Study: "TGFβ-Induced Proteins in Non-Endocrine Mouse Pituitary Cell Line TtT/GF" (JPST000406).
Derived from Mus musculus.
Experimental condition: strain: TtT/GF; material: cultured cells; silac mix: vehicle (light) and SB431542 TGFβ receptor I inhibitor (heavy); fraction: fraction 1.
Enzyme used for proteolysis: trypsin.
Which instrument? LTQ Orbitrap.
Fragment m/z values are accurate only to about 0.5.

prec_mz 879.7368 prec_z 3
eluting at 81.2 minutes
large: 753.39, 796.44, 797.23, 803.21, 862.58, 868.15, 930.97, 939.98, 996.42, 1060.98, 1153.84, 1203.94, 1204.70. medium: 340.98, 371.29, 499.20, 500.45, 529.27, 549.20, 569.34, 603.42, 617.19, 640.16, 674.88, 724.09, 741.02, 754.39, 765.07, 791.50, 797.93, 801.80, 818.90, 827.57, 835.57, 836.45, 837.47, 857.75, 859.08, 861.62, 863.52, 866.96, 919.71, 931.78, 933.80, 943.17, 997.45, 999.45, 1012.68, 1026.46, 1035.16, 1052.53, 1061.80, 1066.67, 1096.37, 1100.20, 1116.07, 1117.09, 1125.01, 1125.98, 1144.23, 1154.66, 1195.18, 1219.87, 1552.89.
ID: TETGQELEC(cam)LQDHLDDLAVEC(cam)R(+6) - 99%
Theoretical neutral mass: 2636.1790 Da | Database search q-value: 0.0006 | Protein match: Golgi apparatus protein 1 (Glg1, Q61543) | Protein positions: 647-668
Peak assignments:
340.98: y2
499.20: b5-H2O
569.34: y4
617.19: y10²⁺
640.16: y5
674.88: y11²⁺
753.39: y6
754.39: y6 iso1
803.21: y20³⁺
818.90: b14-H2O²⁺
868.15: y7
930.97: y15-H2O²⁺
933.80: b16-H2O²⁺
939.98: y15²⁺
943.17: b16²⁺
996.42: y16²⁺
999.45: b17²⁺
1035.16: b18²⁺
1060.98: y17²⁺
1096.37: y9
1116.07: y18-H2O²⁺
1125.01: y18²⁺
1153.84: y19²⁺
1195.18: y20-H2O²⁺
1203.94: y20²⁺
1219.87: b21-H2O²⁺